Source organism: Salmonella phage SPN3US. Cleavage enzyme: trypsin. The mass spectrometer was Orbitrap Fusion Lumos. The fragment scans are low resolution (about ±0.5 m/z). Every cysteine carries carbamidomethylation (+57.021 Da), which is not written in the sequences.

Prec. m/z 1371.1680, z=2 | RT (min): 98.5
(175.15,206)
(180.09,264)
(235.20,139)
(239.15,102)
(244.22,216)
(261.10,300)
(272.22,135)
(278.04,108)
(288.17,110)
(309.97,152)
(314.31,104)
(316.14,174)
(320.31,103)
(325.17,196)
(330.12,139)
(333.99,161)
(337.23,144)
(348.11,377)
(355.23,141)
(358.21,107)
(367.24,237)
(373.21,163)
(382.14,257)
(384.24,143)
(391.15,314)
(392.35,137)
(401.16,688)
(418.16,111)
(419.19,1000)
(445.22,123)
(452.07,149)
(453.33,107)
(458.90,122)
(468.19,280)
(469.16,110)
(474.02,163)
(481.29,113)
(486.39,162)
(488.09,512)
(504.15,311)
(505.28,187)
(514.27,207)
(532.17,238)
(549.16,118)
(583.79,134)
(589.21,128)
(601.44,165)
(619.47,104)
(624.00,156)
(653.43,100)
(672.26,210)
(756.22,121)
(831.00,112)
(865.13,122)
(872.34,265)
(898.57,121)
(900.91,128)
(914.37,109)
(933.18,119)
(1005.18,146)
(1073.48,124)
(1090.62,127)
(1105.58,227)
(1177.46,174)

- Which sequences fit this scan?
  LM[Oxidation]SAIPLNGVCDNYSW[Dioxidation]AEAISLLR (prob. 0.90)

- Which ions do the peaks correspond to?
  175.15 is y(1), 261.10 is b(2), 288.17 is y(2), 330.12 is b(3)-18, 348.11 is b(3), 384.24 is y(3)-17, 391.15 is a(4), 401.16 is y(3), 419.19 is b(4), 488.09 is y(4), 504.15 is a(5), 514.27 is b(5)-18, 532.17 is b(5), 601.44 is y(5), 672.26 is y(6), 872.34 is y(8), 1073.48 is y(9)-17, 1090.62 is y(9), 1105.58 is y(19)^2+, 1177.46 is y(10)

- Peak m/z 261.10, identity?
  m/z 261.10 is b(2): the first 2 residues (LM), charge 1+.

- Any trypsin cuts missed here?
  No missed sites.

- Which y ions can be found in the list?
  y1, y2, y3, y4, y5, y6, y8, y9, y10 and y19.

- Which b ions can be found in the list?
  b2, b3, b4 and b5.